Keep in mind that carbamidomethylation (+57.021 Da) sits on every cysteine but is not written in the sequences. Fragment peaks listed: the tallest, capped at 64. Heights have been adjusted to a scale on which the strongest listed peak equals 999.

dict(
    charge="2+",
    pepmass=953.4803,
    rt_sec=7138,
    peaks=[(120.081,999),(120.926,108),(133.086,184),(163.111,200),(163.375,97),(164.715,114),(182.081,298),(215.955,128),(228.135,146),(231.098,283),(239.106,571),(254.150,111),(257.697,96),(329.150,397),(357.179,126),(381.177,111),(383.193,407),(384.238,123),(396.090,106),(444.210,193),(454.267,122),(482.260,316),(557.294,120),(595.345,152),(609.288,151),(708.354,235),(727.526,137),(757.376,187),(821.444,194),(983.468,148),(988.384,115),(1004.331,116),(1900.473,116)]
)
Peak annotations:
120.081 imm(F)
182.081 y1
231.098 b2
254.150 internal PGV
329.150 y2
357.179 internal NLE
381.177 internal PEPG
383.193 internal EPGV
444.210 b4
482.260 internal PGVEV
557.294 b5
595.345 internal PGVEVI
609.288 internal PEPGVE
757.376 b7
983.468 b9
Call: TEVNLEAPEPGVEVIFY (prob. 0.90)
Modified residues: none; Chemical formula: C88H132N18O29; Explained intensity: 58%; From protein: Tyrosine-protein kinase JAK1 (JAK1, P23458); Position in protein: 25-41; Organism: Homo sapiens; Specificity: one end was not made by the enzyme

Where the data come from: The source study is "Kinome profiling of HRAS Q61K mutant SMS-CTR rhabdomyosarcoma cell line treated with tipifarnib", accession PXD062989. Sample: Homo sapiens. Experimental condition: strain: SMS-CTR; material: rhabdomyosarcoma cell line; genotype: HRAS Q61K mutant; extract: multiplexed kinase inhibitor bead enrichment. The digesting enzyme was trypsin. The instrument in this experiment was Q Exactive HF; ions were fragmented by HCD.